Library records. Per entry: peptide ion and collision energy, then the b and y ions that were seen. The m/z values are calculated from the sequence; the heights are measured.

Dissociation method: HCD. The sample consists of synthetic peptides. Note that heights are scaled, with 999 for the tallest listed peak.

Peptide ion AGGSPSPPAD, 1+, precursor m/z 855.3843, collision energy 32
273.119 20 b4+
302.135 90 y3+
370.172 30 b5+
399.187 999 y4+
457.204 30 b6+
486.219 30 y5+
554.257 30 b7+
583.272 100 y6+
670.304 20 y7+
722.347 20 b9+

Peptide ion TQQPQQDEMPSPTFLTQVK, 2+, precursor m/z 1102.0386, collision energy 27
230.114 300 b2+
358.172 220 b3+
374.240 50 y3+
475.287 90 y4+
588.372 100 y5+
711.342 60 b6+
735.440 60 y6+
923.456 989 y16++
933.540 240 y8+
955.412 60 b8+
987.485 150 y17++
1020.572 80 y9+
1086.452 160 b9+
1117.625 999 y10+
1248.666 180 y11+
1270.537 50 b11+
1377.708 130 y12+
1492.735 200 y13+
1620.794 90 y14+
1845.905 280 y16+

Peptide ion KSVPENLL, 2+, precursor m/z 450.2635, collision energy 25
132.102 460 y1+
216.134 30 b2+
245.186 130 y2+
271.153 30 b5++
315.203 370 b3+
328.174 150 b6++
359.229 20 y3+
384.716 90 b7++
412.255 20 b4+
541.298 130 b5+
585.324 360 y5+
655.341 999 b6+
768.425 619 b7+

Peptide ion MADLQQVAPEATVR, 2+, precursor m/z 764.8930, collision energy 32
175.119 90 y1+
203.085 110 b2+
274.187 30 y2+
318.112 729 b3+
375.235 50 y3+
431.196 120 b4+
446.272 130 y4+
559.254 100 b5+
575.315 20 y5+
672.367 749 y6+
687.313 70 b6+
699.373 10 y13++
743.405 999 y7+
786.381 40 b7+
842.473 599 y8+
857.419 20 b8+
970.532 579 y9+
1098.590 280 y10+
1211.674 40 y11+
1326.701 40 y12+

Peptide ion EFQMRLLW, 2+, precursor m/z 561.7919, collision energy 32
205.097 999 y1+
318.181 999 y2+
587.366 220 y4+
692.318 120 b5+
718.407 629 y5+
805.403 170 b6+
846.465 749 y6+
918.487 430 b7+

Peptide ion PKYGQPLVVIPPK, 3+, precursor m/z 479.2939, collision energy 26
147.113 50 y1+
171.113 20 y3++
226.155 50 b2+
244.166 70 y2+
287.653 20 b5++
336.179 170 b6++
341.218 999 y3+
389.218 20 b3+
392.721 300 b7++
431.792 160 y8++
442.255 160 b8++
454.302 180 y4+
491.790 60 b9++
548.332 30 b10++
553.371 280 y5+
574.298 120 b5+
652.439 539 y6+
669.911 20 y12++
765.523 50 y7+
784.435 110 b7+
862.576 70 y8+
883.504 80 b8+
982.572 60 b9+

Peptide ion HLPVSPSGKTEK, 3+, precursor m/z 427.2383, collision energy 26
147.113 62 y1+
251.150 999 b2+
267.655 42 b5++
348.203 42 b3+
373.706 812 y7++
377.203 42 y3+
417.222 229 y8++
447.271 458 b4+
515.282 999 y10++
534.303 270 b5+
562.320 166 y5+
567.301 42 b11++
571.824 104 y11++
649.352 291 y6+
746.404 500 y7+
833.436 291 y8+
932.505 42 y9+

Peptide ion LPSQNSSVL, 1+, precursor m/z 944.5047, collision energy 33
211.144 779 b2+
231.170 88 y2+
298.176 426 b3+
318.202 29 y3+
426.235 970 b4+
519.277 44 y5+
540.278 999 b5+
627.310 646 b6+
647.336 88 y6+
714.342 382 b7+
734.368 44 y7+
813.410 602 b8+
831.421 749 y8+

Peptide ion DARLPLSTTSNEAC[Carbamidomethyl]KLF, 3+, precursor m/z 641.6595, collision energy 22
166.086 749 y1+
277.158 20 b5++
279.170 110 y2+
333.700 20 b6++
343.172 30 b3+
377.216 40 b7++
407.265 90 y3+
427.740 50 b8++
441.213 40 y7++
456.257 90 b4+
478.264 70 b9++
484.729 50 y8++
521.780 40 b10++
535.253 40 y9++
567.296 100 y4+
578.801 50 b11++
585.777 20 y10++
638.333 230 y5+
643.323 240 b12++
666.393 130 b6+
678.841 80 b13++
753.425 90 b7+
758.857 200 b14++
767.376 80 y6+
822.904 579 b15++
854.473 90 b8+
879.446 999 b16++
881.419 110 y7+
955.521 70 b9+
968.451 80 y8+
1042.553 40 b10+
1069.498 20 y9+
1156.596 20 b11+
1285.638 10 b12+
1356.675 10 b13+

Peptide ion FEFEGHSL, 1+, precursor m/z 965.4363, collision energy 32
219.134 70 y2+
277.118 799 b2+
356.193 999 y3+
413.214 619 y4+
424.187 180 b3+
542.257 290 y5+
553.229 90 b4+
610.251 70 b5+
689.325 500 y6+
747.310 979 b6+
834.342 659 b7+